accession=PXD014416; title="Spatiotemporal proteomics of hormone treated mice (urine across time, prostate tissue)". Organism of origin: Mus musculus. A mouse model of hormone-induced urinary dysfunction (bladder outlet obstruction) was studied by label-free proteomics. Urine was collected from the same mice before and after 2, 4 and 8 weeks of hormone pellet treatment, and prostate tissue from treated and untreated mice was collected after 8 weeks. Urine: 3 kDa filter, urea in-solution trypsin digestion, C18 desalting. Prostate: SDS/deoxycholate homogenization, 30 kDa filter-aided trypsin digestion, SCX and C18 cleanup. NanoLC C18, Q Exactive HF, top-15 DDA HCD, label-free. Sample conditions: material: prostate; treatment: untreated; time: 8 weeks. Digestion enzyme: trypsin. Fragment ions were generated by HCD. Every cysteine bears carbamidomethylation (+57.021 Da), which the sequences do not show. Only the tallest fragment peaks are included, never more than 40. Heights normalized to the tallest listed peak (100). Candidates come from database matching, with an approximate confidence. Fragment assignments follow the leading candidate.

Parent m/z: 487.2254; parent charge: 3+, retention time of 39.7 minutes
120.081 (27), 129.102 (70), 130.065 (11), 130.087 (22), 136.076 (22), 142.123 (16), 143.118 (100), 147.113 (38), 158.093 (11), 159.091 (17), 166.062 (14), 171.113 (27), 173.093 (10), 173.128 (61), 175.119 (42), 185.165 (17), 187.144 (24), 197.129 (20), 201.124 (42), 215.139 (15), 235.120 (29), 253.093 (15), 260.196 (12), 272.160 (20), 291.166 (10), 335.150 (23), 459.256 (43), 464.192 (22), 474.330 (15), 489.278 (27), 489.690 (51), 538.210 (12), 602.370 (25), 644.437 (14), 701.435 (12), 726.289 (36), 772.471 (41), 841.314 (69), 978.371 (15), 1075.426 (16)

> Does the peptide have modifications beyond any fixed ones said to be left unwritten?
Nope.

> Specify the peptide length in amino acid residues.
The peptide has 12 residues.

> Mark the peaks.
175.119 = y1 +R, 335.150 = y2 +C, 464.192 = y3 +E, 726.289 = y5 +FD, 841.314 = y6 +D, 978.371 = y7 +H, 489.690 = y7(2+), 1075.426 = y8 +P, 171.113 = b2 +AV, 158.093 = y1-NH3, 143.118 = a2, 187.144 = int(IT-CO), 197.129 = int(IT-H2O), 215.139 = int(IT), 235.120 = int(PH), 253.093 = int(HD), 120.081 = F immonium

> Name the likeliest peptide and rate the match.
AVITPHDFDECR - 99%